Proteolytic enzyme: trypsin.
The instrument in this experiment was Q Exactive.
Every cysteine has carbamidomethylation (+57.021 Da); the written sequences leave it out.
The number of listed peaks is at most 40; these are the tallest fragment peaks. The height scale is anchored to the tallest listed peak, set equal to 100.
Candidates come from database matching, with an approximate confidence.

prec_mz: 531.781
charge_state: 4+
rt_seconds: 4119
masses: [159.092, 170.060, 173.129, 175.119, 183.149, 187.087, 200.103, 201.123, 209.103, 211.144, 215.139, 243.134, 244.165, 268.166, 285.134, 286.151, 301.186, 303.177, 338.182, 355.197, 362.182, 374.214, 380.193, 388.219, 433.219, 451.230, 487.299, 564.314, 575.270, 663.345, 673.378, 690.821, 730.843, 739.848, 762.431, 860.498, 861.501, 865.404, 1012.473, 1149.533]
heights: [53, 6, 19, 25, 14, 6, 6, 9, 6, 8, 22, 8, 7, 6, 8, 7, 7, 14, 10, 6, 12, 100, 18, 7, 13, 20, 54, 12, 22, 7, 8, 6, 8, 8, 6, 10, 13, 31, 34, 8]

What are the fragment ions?
imm. W 159.09
y1 175.12
int. PL-CO 183.15
int. AQ 200.10
int. HA 209.10
int. PL 211.14
a2 215.14
b2 243.13
int. PLG 268.17
y2-NH3 286.15
y2 303.18
int. PLGS 355.20
b3-H2O 362.18
y3 374.21
b3 380.19
b4-H2O 433.22
b4 451.23
y4 487.30
b5 564.31
y5 673.38

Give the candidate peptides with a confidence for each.
EIHAIGCTSKPLGSWIAQR, 0.99

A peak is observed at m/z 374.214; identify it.
The annotation at m/z 374.214 is y3, which stands for the last 3 residues (AQR), charge 1+.

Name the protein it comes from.
Acyl-coenzyme A oxidase (A0A8C4GXS4), residues 459 to 477; the same sequence is also encoded elsewhere (other genes: 9).

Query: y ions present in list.
y1, y2, y3, y4 and y5.